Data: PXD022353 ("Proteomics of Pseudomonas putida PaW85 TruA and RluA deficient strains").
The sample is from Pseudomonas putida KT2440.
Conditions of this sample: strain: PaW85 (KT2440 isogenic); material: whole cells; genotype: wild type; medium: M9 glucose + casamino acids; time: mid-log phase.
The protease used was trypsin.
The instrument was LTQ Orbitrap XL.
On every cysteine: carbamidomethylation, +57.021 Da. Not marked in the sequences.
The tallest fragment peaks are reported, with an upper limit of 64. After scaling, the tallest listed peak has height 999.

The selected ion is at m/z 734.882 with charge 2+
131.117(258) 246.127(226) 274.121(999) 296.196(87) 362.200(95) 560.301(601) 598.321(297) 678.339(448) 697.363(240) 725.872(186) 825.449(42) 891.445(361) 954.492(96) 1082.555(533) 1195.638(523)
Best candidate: ICLGAEKHPTSQK (99%)
Modified residues: only the fixed ones
Theoretical neutral mass: 1467.7504 Da
Intensity explained: 93%
Backbone bonds with an ion: 8 of 12
Taxon: Pseudomonas putida
Residues the ladder does not order: G4-A5, P9-T10, S11-K13
Ion assignments:
362.200  y3
560.301  y5
697.363  y6
825.449  y7
954.492  y8
1082.555  y10
1195.638  y11
598.321  y11++
678.339  y12++
274.121  b2
891.445  b8-H2O
246.127  a2
725.872  prec-H2O++